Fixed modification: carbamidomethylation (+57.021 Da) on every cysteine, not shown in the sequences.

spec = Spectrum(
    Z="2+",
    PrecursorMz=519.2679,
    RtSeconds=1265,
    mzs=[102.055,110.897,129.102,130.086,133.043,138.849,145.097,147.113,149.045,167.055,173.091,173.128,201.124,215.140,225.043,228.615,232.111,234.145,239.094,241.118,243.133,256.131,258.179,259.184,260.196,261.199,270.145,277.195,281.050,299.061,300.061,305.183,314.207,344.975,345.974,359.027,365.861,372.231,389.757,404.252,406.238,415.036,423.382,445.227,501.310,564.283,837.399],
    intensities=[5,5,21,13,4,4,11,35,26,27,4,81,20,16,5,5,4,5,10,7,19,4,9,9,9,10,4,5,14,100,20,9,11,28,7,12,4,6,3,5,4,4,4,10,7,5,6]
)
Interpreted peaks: [(147.11, "y1+ +K"), (234.15, "y2+ +S"), (305.18, "y3+ +A"), (404.25, "y4+ +V"), (564.28, "y5+ +C"), (201.12, "b2+ +SL"), (129.10, "y1-H2O+"), (130.09, "y1-NH3+"), (173.13, "a2+"), (133.04, "imm C(cam)")]
Peptide call: SLATTCVASK
Conf.: almost certain
Molecular formula: C42H76N12O16S; Theoretical neutral mass: 1036.5223 Da; Error: -1.0 ppm; Explained intensity: 31%; Observed mass: 1036.521 Da; Order not fixed by the main ion series: S1-L2, A3-T5

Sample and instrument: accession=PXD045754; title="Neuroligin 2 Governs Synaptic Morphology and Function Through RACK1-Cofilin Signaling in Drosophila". Organism of origin: Drosophila melanogaster. Experimental condition: extract: affinity pull-down. Proteolysis was carried out with trypsin. For these measurements the instrument was Q Exactive and fragmentation was done by HCD.